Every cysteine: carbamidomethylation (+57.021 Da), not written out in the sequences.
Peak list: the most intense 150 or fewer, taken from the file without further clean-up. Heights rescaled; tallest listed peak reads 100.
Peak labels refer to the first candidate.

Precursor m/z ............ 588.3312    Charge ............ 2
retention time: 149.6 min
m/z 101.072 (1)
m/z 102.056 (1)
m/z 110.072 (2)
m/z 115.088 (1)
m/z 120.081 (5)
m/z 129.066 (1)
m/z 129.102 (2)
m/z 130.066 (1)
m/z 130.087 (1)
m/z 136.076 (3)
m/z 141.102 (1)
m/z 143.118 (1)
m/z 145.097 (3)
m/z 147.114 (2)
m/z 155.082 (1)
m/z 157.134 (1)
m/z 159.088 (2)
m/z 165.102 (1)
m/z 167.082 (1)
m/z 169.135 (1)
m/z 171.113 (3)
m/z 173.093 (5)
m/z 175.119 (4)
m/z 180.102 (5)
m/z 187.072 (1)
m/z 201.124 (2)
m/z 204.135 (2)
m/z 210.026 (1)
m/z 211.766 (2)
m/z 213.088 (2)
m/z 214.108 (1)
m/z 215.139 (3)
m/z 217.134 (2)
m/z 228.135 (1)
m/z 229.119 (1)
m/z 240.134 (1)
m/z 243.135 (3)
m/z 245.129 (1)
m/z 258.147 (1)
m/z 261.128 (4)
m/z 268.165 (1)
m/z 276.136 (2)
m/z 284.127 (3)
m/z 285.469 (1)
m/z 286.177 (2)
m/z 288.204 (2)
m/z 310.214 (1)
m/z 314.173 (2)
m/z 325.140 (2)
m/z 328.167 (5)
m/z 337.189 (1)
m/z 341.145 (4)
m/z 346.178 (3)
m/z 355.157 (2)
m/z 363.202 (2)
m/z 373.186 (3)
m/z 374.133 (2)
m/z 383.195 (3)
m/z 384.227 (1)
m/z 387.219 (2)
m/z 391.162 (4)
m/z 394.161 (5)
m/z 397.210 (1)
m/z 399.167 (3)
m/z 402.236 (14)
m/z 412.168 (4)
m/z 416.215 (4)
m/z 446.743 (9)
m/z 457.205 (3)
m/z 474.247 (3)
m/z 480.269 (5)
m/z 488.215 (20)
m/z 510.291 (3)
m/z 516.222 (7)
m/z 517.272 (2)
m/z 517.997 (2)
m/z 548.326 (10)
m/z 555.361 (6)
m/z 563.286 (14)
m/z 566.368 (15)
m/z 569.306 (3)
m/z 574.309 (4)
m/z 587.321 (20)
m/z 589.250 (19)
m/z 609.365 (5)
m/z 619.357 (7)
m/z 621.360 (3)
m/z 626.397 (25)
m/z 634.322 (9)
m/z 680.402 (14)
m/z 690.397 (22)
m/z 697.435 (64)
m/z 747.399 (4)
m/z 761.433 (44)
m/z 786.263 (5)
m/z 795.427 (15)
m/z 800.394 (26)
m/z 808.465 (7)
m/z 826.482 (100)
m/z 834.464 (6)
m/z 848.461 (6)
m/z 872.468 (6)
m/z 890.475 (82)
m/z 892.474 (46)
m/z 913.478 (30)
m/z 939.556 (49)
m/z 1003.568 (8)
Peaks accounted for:
175.119,y1 +R
288.204,y2 +L
548.326,y4 +M[Oxidation]L
619.357,y5 +A
690.397,y6 +A
761.433,y7 +A
890.475,y8 +E
1003.568,y9 +I
173.093,b2 +TA
286.177,b3 +I
555.361,y5-CH4SO
626.397,y6-CH4SO
337.189,y6-NH3^2
697.435,y7-CH4SO
826.482,y8-CH4SO
872.468,y8-H2O
155.082,b2-H2O
268.165,b3-H2O
397.210,b4-H2O
145.097,a2
314.173,internal-AIE
102.056,imm E
Assignment: TAIEAAAM[Oxidation]LLR
Probability correct: 90%
Molecular formula: C50H90N14O16S; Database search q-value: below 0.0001; Neutral mass: 1174.648 Da; Order not fixed by the main ion series: T1-A2, M8-L9
Probable second peptide in the scan: LGIPDAVSYIK, 2+, precursor 588.34. Ions: y1 147.114, b2 171.113, y4 510.291, y5 609.365, y6 680.402, y7 795.427, y8 892.474

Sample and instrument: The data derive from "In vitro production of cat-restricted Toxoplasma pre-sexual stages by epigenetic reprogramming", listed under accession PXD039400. The study's record names Homo sapiens and Toxoplasma gondii RH. Experimental condition: strain: RH AP2XII-1 mAID / AP2XI-2 mAID; material: infected human foreskin fibroblast cells; genotype: AP2XII-1 and AP2XI-2 conditional double knockdown (auxin-inducible degron); treatment: indole-3-acetic acid (AP2 depletion); time: 48 h; medium: DMEM with 10% fetal bovine serum. For digestion, trypsin was used. Instrument used: Q Exactive HF.